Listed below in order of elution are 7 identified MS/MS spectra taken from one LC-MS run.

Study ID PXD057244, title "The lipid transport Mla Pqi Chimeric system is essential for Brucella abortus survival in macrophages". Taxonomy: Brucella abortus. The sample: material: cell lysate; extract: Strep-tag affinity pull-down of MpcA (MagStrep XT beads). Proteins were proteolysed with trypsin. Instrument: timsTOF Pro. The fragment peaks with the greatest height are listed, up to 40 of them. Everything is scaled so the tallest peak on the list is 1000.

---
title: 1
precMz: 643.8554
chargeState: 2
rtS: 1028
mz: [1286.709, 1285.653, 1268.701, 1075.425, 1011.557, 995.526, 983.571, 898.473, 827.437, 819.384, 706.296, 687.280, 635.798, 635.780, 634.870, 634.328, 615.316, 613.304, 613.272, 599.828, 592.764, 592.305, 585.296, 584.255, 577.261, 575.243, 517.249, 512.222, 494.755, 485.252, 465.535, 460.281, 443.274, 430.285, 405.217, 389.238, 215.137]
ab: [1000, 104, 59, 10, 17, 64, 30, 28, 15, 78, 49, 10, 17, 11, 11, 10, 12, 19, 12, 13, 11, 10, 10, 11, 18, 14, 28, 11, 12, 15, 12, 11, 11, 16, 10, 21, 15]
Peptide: QRAEQITALEK
Confidence in the match: strong
Also possible: none in contention
PTMs: none | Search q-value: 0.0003 | Residues the ladder does not order: Q1-Q5, I6-T7, E10-K11
Ions assigned: 389.238 is y3, 405.217 is b7-H2O²⁺, 460.281 is y4, 613.304 is b5, 827.437 is b7, 898.473 is b8, 1011.557 is b9, 1286.709 is p

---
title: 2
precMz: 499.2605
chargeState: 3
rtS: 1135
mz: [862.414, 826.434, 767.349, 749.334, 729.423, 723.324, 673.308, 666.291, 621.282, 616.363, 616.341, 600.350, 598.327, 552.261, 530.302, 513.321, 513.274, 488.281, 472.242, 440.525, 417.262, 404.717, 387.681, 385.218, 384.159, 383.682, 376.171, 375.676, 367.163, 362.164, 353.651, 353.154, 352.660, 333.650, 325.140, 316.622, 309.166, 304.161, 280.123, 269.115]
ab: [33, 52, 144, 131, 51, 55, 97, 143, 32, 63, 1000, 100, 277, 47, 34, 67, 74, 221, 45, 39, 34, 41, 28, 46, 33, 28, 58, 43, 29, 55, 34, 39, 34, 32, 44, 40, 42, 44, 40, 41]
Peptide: AGAHTNNTIQALER
Confidence in the match: strong
Also possible: none in contention
PTMs: none | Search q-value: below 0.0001 | Residues the ladder does not order: A1-N7, A11-L12, E13-R14
Ions assigned: 304.161 is y2, 325.140 is b7-NH3²⁺, 333.650 is b7²⁺, 353.154 is int. HTN, 488.281 is y4, 598.327 is y5-H2O, 616.341 is y5, 666.291 is b7, 729.423 is y6, 749.334 is b8-H2O, 767.349 is b8, 862.414 is b9-H2O

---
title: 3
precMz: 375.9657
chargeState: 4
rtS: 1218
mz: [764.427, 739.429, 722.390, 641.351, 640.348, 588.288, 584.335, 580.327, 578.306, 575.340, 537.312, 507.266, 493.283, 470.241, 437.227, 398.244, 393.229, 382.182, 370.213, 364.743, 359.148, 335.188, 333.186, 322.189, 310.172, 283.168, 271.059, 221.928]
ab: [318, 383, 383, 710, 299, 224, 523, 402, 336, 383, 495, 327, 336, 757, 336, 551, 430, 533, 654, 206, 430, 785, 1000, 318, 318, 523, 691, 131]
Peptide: ALHAQGAIVGLHGTR
Confidence in the match: very strong
Also possible: none in contention
PTMs: none | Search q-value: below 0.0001 | Residues the ladder does not order: A1-H3, Q5-G6, A7-I8, G10-L11, G13-R15
Ions assigned: 283.168 is y5-H2O²⁺, 322.189 is b3, 333.186 is y3, 370.213 is y7²⁺, 393.229 is b4, 470.241 is y4, 578.306 is b6, 640.348 is y6, 722.390 is y7-NH3, 739.429 is y7

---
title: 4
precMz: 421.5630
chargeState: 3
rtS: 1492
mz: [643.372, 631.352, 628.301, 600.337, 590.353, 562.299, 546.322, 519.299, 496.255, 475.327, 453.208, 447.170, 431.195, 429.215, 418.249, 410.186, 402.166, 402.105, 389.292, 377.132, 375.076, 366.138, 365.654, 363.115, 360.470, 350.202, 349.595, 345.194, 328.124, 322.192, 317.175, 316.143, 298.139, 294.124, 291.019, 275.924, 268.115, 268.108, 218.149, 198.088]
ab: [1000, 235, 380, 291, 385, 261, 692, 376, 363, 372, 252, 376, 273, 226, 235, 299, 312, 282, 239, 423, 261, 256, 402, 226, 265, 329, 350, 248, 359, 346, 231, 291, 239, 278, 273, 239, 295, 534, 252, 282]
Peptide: M[+15.9949]NNALLDSIKK
Confidence in the match: strong
Also possible: none in contention
PTMs: oxidation on M1 | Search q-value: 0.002 | Residues the ladder does not order: M1-A4, S8-K11
Ions assigned: 198.088 is b2-CH4SO, 447.170 is b4, 475.327 is y4, 496.255 is b5-CH4SO, 590.353 is y5

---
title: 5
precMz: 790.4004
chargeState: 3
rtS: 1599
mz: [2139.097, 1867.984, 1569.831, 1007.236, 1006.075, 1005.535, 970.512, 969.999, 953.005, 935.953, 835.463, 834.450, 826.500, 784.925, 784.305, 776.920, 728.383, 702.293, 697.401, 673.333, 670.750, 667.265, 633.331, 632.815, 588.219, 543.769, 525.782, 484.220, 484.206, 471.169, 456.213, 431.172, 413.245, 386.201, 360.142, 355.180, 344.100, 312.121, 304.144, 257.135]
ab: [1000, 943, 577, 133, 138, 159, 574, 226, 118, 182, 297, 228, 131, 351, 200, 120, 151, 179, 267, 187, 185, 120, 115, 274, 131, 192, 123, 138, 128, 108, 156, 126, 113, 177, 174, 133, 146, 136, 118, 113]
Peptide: TEEAAEAVITAEAEEKPEKPAR
Confidence in the match: strong
Also possible: none in contention
PTMs: none | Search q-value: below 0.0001 | Residues the ladder does not order: T1-E2, E6-A7, T10-E15, P17-R22
Ions assigned: 360.142 is b3, 413.245 is y7²⁺, 431.172 is b4, 484.206 is b5-H2O, 633.331 is y11-H2O²⁺, 697.401 is y6, 702.293 is b7, 728.383 is y13²⁺, 784.925 is y14²⁺, 834.450 is y15²⁺, 969.999 is y18²⁺, 1005.535 is y19²⁺, 1867.984 is y17, 2139.097 is y20

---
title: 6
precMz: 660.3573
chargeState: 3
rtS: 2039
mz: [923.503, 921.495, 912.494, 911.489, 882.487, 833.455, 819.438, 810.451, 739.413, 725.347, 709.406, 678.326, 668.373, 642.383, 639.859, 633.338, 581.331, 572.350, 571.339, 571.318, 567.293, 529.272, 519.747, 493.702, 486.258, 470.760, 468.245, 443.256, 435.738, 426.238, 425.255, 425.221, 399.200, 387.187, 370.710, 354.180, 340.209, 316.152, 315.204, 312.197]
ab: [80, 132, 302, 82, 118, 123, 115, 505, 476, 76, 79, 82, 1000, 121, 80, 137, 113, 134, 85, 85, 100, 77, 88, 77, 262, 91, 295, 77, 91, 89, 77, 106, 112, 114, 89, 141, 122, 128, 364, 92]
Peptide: SVAEVLAAQAGATAAPQQPAK
Confidence in the match: strong
Also possible: none in contention
PTMs: none | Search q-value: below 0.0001 | Residues the ladder does not order: S1-E4, L6-A12, P19-K21
Ions assigned: 315.204 is y3, 354.180 is int. PQQ, 387.187 is b4, 426.238 is y4-NH3, 443.256 is y4, 468.245 is b5-H2O, 486.258 is b5, 571.318 is y5, 581.331 is b6-H2O, 668.373 is y6, 739.413 is y7, 810.451 is y8, 911.489 is y9

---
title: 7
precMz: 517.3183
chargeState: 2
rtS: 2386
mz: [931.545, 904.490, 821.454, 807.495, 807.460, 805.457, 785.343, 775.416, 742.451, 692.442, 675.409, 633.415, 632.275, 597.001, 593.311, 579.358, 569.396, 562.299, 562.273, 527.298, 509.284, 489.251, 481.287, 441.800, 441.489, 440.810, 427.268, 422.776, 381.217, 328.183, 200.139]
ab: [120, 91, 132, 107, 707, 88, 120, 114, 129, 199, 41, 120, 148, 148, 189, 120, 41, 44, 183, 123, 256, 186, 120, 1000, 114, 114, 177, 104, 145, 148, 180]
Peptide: LIDLVVYAK
Confidence in the match: very strong
Also possible: none in contention
PTMs: none | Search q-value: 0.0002 | Residues the ladder does not order: Y7-K9
Ions assigned: 200.139 is y2-H2O, 381.217 is y3, 579.358 is y5, 675.409 is y6-NH3, 692.442 is y6, 807.460 is y7